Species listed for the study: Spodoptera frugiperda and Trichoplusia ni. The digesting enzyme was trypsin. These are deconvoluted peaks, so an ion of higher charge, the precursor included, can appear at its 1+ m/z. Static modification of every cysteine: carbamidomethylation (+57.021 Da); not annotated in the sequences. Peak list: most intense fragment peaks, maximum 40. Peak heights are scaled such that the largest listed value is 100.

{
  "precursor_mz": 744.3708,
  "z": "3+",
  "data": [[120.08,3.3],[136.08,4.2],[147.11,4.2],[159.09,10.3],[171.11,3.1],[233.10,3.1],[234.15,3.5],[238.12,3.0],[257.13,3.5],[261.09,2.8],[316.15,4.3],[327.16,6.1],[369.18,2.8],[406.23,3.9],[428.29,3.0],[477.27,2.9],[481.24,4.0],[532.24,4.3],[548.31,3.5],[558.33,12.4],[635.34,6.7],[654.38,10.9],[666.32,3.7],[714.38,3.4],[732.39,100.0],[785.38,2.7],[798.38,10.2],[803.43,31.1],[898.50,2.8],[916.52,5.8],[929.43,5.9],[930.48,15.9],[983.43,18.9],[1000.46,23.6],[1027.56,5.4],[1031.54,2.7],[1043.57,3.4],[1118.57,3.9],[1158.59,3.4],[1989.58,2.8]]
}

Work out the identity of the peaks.
- 147.11: y(1)
- 234.15: y(2)
- 406.23: y(4)
- 477.27: y(5)
- 548.31: y(6)
- 635.34: y(7)
- 732.39: y(8)
- 803.43: y(9)
- 916.52: y(10)
- 1031.54: y(11)
- 1118.57: y(12)
- 257.13: b(3)
- 798.38: b(8)
- 929.43: b(9)
- 1000.46: b(10)
- 714.38: y(8)-H2O
- 898.50: y(10)-H2O
- 666.32: b(7)-NH3
- 983.43: b(10)-NH3
- 316.15: internal LSD

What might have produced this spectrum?
AANAQNLDMALSDLAPSAATASK
Certainty: 0.99
Other candidates: none

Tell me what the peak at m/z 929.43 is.
Identity of m/z 929.43: b(9) - the first 9 residues (AANAQNLDM), charge 1+.

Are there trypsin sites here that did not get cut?
No, none.

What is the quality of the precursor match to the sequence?
The error is +0.3 ppm, given a calculated m/z of 744.3706.

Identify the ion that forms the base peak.
That peak, m/z 732.39, is y(8): the last 8 residues (PSAATASK), charge 1+.